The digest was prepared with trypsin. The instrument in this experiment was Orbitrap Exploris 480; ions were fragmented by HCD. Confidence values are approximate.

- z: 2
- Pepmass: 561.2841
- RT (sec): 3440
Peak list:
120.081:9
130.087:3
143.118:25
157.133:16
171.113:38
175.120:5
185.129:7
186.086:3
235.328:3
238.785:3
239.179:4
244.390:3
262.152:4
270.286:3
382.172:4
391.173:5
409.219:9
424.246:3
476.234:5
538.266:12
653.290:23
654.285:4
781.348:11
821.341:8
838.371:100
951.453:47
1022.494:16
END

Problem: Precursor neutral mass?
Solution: The calculation (m/z − 1.00728) × 2 returns 1120.554 Da.

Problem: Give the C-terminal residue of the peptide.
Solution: Arginine (R)

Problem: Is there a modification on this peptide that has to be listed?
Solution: The answer is no.

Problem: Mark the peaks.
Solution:
y1 +R	175.120
y2 +S	262.152
y3 +F	409.219
y4 +E	538.266
y5 +D	653.290
y6 +Q	781.348
y6++	391.173
y7 +G	838.371
y8 +L	951.453
y8++	476.234
y9 +A	1022.494
b2 +VA	171.113
y6-H2O++	382.172
y7-NH3	821.341
a2	143.118
int(AL-CO)	157.133
int(AL)	185.129
int(GQ)	186.086
imm(F)	120.081

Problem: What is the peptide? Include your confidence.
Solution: VALGQDEFSR
P(correct): 0.99

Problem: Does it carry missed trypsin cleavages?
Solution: No, none.

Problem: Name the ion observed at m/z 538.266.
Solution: Identity of m/z 538.266: y4 - the last 4 residues (EFSR), charge 1+.